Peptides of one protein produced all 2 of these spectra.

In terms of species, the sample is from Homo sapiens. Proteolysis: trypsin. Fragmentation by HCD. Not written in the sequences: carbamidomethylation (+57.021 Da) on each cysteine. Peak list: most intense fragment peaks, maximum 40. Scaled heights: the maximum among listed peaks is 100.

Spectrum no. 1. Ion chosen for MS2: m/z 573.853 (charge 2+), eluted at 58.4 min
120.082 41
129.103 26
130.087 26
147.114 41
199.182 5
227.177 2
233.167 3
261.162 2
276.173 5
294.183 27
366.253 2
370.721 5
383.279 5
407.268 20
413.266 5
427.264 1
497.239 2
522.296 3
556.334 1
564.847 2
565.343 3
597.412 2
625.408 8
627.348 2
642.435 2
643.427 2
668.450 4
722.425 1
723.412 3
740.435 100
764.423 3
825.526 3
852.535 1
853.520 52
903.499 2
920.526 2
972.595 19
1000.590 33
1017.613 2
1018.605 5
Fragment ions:
y1	147.114
y2	294.183
y3	407.268
y4	522.296
y6	764.423
y7	920.526
b2	227.177
b3	383.279
b5	625.408
b6	740.435
b6++	370.721
b7	853.520
b7++	427.264
b8	1000.590
y1-H2O	129.103
y1-NH3	130.087
y2-H2O	276.173
y7-NH3	903.499
b3-NH3	366.253
b6-H2O	722.425
b6-NH3	723.412
a2	199.182
a5	597.412
a7	825.526
a8	972.595
parent-H2O++	564.847
parent-NH3++	565.343
internal LF-CO	233.167
internal LF	261.162
imm F	120.082
Candidate: LLRLEDLFK - 99%

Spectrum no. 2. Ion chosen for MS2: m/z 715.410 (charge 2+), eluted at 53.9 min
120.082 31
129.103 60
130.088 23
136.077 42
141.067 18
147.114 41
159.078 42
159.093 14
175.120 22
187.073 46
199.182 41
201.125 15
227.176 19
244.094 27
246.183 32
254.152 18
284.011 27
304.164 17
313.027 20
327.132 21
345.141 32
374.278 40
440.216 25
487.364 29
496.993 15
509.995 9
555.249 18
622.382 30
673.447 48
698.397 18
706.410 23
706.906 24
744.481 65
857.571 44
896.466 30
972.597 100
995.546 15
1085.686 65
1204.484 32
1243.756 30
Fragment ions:
y1	147.114
y2	246.183
y3	374.278
y4	487.364
y5	673.447
y6	744.481
y7	857.571
y8	972.597
y9	1085.686
y11	1243.756
y11++	622.382
b2	187.073
b3	244.094
b4	345.141
y1-H2O	129.103
y1-NH3	130.088
b4-H2O	327.132
b5-H2O	440.216
b6-H2O	555.249
a2	159.078
parent-H2O++	706.410
parent-NH3++	706.906
imm W	159.093
Candidate: GEGTLDLAWLKVK - 99%

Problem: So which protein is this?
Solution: Plexin-A4 (PLXNA4, Q9HCM2).